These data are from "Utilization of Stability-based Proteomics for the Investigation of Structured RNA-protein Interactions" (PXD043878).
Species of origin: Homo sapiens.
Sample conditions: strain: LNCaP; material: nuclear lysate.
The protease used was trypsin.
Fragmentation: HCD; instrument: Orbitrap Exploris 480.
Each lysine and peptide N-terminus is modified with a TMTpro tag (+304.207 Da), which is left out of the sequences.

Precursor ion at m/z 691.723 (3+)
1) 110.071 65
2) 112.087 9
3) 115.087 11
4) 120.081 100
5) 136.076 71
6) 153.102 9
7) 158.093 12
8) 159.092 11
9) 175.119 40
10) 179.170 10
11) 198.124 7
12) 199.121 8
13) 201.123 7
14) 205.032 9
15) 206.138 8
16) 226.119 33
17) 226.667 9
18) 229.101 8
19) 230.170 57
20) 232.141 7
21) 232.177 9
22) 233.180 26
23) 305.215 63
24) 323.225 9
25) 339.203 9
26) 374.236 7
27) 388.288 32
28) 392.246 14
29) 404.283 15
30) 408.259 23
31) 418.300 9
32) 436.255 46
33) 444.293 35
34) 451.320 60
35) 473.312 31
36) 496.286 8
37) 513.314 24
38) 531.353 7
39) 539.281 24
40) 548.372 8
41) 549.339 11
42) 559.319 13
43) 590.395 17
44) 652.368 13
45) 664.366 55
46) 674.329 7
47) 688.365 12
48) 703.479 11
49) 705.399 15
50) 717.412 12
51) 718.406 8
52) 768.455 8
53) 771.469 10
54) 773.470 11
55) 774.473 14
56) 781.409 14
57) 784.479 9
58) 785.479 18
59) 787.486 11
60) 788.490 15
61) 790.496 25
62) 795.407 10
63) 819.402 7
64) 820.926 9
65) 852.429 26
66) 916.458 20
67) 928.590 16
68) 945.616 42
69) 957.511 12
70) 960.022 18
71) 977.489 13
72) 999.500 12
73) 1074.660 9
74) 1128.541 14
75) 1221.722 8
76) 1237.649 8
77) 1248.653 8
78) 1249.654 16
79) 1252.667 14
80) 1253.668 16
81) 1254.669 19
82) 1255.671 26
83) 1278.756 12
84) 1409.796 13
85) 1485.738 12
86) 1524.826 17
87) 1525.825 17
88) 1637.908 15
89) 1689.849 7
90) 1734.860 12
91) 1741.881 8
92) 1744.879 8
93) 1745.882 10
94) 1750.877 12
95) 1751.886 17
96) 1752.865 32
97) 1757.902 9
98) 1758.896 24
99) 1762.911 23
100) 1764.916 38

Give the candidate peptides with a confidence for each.
MLDMGFEPQIRK [0.99]

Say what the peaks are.
451.320: y1+ +K | 945.616: y5+ | 473.312: y5++ | 1074.660: y6+ +E | 1221.722: y7+ +F | 1278.756: y8+ +G | 1409.796: y9+ +M | 705.399: y9++ | 1524.826: y10+ +D | 1637.908: y11+ +L | 436.255: b1+ +M | 549.339: b2+ +L | 664.366: b3+ +D | 795.407: b4+ +M | 852.429: b5+ +G | 999.500: b6+ +F | 1128.541: b7+ +E | 590.395: y2-NH3+ | 703.479: y3-NH3+ | 928.590: y5-NH3+ | 408.259: a1+ | 339.203: internal PQI | 112.087: Imm-R-NH3 | 120.081: Imm-F | 305.215: cleaved tag | 1525.825: y10+ isotope

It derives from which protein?
Probable ATP-dependent RNA helicase DDX5 (DDX5, P17844), residues 253 to 264; the same sequence is also encoded elsewhere (other genes: 1).

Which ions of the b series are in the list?
b1, b2, b3, b4, b5, b6 and b7.